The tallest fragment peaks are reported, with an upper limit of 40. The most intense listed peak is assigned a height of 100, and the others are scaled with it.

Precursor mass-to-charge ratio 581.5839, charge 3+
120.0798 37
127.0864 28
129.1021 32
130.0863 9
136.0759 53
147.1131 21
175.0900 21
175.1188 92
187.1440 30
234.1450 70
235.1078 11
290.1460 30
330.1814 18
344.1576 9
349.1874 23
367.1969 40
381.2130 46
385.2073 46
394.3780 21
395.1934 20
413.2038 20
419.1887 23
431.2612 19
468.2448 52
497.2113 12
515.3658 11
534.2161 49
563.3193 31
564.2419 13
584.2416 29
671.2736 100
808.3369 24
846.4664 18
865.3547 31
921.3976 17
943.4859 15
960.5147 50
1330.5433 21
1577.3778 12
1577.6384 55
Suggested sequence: [Gln->pyro-Glu]-QSTIYGSGTGHHDEDR
Reliability: 99%
Mods: cyclisation to pyroglutamate on the N-terminus
Elemental formula: C71H103N23O29
Calculated monoisotopic mass: 1741.7292 Da
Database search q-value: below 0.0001
Protein: Laminin subunit alpha-1 (A0A5K4FDV5)
Species: Schistosoma mansoni
Observed mass: 1741.730 Da
Annotated peaks:
- 136.0759: imm. Y
- 175.1188: y1
- 290.1460: y2
- 385.2073: a4
- 395.1934: b4-H2O
- 413.2038: b4
- 419.1887: y3
- 534.2161: y4
- 584.2416: y11++
- 671.2736: y5
- 808.3369: y6
- 865.3547: y7
- 1330.5433: y12

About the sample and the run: Organism(s): Schistosoma mansoni. Sample conditions: material: esophageal fragment; time: adult, 45 days after mouse infection. Digested with trypsin.